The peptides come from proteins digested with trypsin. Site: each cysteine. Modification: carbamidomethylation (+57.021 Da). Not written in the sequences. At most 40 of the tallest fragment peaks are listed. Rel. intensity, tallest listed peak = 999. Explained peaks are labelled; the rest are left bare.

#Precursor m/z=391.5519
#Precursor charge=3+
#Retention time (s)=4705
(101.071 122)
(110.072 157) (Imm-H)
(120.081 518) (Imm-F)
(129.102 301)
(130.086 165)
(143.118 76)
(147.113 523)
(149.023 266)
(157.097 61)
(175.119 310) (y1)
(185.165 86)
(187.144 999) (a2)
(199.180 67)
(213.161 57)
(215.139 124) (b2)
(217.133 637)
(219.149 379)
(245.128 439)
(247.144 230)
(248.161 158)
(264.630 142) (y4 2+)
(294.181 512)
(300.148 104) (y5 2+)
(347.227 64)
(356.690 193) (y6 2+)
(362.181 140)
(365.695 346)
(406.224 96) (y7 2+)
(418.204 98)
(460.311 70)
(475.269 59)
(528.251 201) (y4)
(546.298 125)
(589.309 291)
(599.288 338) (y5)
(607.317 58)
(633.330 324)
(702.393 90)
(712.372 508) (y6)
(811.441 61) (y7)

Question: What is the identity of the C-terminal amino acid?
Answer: R (arginine).

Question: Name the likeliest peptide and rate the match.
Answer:
- TLFVLAHTDR: 99%
Likely co-fragmented peptide: ELHINLIPSKQDR (4+), giving y3 418.204, y4 546.298, b5 607.317, y5 633.330